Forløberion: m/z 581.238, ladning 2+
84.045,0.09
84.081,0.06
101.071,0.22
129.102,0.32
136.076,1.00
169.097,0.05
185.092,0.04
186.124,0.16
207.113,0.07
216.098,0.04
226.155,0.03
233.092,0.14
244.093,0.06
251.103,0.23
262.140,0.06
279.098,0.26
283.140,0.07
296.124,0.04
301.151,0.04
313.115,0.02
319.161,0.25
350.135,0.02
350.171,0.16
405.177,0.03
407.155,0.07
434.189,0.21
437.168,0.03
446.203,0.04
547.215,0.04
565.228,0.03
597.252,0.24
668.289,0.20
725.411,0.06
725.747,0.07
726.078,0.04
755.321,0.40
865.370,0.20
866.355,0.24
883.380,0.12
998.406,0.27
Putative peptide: YDQSAYDGKD [99%]
Mods: none | Molecular formula: C49H68N12O21 | Calculated monoisotopic mass: 1160.4622 Da | Intensity explained: 79% | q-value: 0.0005 | Residues whose order the peaks leave open: K9-D10
Fragment assignments: 84.045 [imm. Q-17], 84.081 [imm. K-17], 101.071 [imm. Q], 136.076 [imm. Y], 186.124 [internal GK], 216.098 [internal QS], 244.093 [internal DQ], 251.103 [a2], 262.140 [y2], 279.098 [b2], 301.151 [y3-18], 319.161 [y3], 350.135 [internal AYD], 407.155 [b3], 434.189 [y4], 437.168 [internal SAYD], 547.215 [b5-18], 565.228 [b5], 597.252 [y5], 668.289 [y6], 755.321 [y7], 865.370 [y8-18], 866.355 [y8-17], 883.380 [y8], 998.406 [y9]

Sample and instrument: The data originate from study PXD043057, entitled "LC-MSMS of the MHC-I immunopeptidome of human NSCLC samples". Origin (species): Homo sapiens. Experimental condition: material: lung tumor tissue; clinical group: non-small cell lung carcinoma; extract: MHC class I immunoprecipitation (W6/32), eluted peptides. Enzyme: none (no digestion step). The mass spectrometer used for acquisition was orbitrap.